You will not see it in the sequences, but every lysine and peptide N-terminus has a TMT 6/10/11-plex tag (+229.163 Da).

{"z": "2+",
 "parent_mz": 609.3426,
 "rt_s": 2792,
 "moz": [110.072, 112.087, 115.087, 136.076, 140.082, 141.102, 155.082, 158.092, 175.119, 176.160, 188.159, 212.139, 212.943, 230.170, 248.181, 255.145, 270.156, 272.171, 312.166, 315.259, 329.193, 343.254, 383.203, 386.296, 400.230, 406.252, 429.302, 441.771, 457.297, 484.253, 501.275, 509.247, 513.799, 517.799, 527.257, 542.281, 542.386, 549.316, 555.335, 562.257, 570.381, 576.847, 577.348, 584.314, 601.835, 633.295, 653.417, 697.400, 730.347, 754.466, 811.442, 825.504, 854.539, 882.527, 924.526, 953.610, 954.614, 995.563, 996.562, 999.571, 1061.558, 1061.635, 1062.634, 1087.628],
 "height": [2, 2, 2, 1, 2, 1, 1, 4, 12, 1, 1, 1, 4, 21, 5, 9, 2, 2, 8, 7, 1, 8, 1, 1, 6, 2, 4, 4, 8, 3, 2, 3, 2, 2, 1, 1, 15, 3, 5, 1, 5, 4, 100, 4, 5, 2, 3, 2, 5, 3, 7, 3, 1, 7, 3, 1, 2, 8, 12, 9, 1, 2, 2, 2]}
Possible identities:
1. LNIM[Oxidation]TAGPR (99%)
Modifications: oxidation on M4
Molecular formula: C49[13C]4H93N14[15N]O15S
Intensity explained: 70%
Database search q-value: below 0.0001
Neutral mass: 1216.671 Da
Order taken from the database: none
Fragment annotation: [(175.12, "y1"), (272.17, "y2"), (329.19, "y3"), (400.23, "y4"), (501.28, "y5"), (343.25, "b1"), (457.30, "b2"), (570.38, "b3"), (158.09, "y1-NH3"), (255.15, "y2-NH3"), (312.17, "y3-NH3"), (383.20, "y4-NH3"), (484.25, "y5-NH3"), (584.31, "y6-CH4SO"), (697.40, "y7-CH4SO"), (811.44, "y8-CH4SO"), (653.42, "b4-CH4SO"), (754.47, "b5-CH4SO"), (825.50, "b6-CH4SO"), (882.53, "b7-CH4SO"), (315.26, "a1"), (429.30, "a2"), (542.39, "a3"), (577.35, "p-CH4SO²⁺"), (112.09, "immonium R-NH3"), (230.17, "whole tag")]

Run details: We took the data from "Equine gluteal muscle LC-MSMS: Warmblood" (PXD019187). Source organism: Equus caballus. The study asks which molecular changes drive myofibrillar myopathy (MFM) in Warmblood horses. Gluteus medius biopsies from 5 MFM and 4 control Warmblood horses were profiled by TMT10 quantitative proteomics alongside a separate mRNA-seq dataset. Experimental condition: strain: Warmblood; material: gluteus medius muscle; mixed groups: myofibrillar myopathy and control horses in one TMT10 set; extract: RIPA buffer protein extract, tryptic peptides. Digested with trypsin. These spectra were measured on Q Exactive HF.